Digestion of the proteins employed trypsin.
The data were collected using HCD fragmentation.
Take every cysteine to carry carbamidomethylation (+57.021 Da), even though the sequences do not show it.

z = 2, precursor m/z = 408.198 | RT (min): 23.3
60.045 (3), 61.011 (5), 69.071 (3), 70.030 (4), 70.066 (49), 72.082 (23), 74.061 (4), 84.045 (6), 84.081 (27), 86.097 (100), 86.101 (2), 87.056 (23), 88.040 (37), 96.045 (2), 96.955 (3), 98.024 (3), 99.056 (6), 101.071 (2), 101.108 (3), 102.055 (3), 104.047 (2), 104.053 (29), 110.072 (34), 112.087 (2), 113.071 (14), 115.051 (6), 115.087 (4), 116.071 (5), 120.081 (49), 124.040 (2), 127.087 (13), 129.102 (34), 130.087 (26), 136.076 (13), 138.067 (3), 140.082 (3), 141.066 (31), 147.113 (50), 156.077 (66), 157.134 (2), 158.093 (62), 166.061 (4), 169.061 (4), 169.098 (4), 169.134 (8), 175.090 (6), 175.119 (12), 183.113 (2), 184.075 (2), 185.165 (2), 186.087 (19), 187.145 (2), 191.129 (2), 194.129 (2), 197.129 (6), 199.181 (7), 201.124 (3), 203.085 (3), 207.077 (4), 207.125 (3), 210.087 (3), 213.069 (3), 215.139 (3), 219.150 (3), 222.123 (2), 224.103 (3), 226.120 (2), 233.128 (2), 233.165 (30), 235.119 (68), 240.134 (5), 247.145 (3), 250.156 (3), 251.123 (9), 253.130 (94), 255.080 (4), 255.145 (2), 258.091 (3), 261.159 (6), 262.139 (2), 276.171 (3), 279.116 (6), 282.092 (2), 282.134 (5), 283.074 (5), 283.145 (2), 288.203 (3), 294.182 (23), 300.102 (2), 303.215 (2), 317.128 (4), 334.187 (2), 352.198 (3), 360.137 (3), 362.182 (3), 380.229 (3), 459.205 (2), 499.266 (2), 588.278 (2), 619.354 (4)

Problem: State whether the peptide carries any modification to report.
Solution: Modifications to report: none.

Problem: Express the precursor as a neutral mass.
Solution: First m/z − 1.00728, then × 2: 814.381 Da.

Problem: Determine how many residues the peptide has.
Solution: The peptide is 7 residues long.

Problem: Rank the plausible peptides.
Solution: NAMFVPH
Estimated probability: 0.95

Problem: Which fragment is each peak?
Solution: y1 at 156.077, y2 at 253.130, y3 at 352.198, y4 at 499.266, b2 at 186.087, b3 at 317.128, y1-H2O at 138.067, y2-H2O at 235.119, y3-H2O at 334.187, b2-NH3 at 169.061, b3-NH3 at 300.102, a1 at 87.056, a2 at 158.093, immonium P at 70.066, immonium V at 72.082, immonium M at 104.053, immonium H at 110.072, immonium F at 120.081